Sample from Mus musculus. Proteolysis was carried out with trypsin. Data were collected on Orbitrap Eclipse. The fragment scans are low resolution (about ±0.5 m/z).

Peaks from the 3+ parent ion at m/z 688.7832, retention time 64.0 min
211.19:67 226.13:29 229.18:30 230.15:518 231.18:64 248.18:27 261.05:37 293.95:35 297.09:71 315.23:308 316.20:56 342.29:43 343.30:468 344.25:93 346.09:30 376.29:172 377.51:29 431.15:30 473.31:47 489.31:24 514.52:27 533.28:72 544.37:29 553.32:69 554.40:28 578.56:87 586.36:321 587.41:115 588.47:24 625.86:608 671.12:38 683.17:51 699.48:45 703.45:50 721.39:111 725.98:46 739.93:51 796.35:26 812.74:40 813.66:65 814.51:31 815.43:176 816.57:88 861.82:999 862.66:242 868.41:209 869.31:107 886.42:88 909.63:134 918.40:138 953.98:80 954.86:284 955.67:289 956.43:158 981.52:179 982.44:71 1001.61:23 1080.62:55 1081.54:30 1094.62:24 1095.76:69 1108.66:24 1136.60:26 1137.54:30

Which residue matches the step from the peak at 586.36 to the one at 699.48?
Taking the difference yields 113.12, in agreement with leucine or isoleucine (L/I), residue mass 113.08.

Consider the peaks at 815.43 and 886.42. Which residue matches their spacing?
The peaks are 70.99 apart, matching alanine (A) with residue mass 71.04.

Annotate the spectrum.
ion	m/z
y(1) +K(+229.16)	376.29
y(2) +L	489.31
y(3) +P	586.36
y(4) +I	699.48
y(6) +PL	909.63
y(7)++ +R	533.28
y(9)++ +AI	625.86
y(13)++	861.82
b(1) +(+229.16)-L	343.30
b(3) +PL	553.32
b(5) +FD	815.43
b(6) +A	886.42
b(8)++ +IR	578.56
b(11)++ +PLI	739.93
b(6)-H2O	868.41
b(7)-H2O	981.52
a(1)	315.23
b(3) M+1	554.40
y(3) M+1	587.41
b(5) M+1	816.57
b(6)-H2O M+1	869.31
b(7)-H2O M+1	982.44

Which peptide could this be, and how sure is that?
(+229.16)-LPLFDAIRPLIPLK(+229.16)
Conf.: very strong, 99%
Runners-up: -

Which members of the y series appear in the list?
y1, y2, y3, y4, y6, y7, y9 and y13.

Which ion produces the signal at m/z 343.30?
The annotation at m/z 343.30 is b(1), which stands for the first residue (L), charge 1+.

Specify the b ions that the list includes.
b1, b3, b5, b6, b8 and b11.

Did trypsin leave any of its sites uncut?
There are none.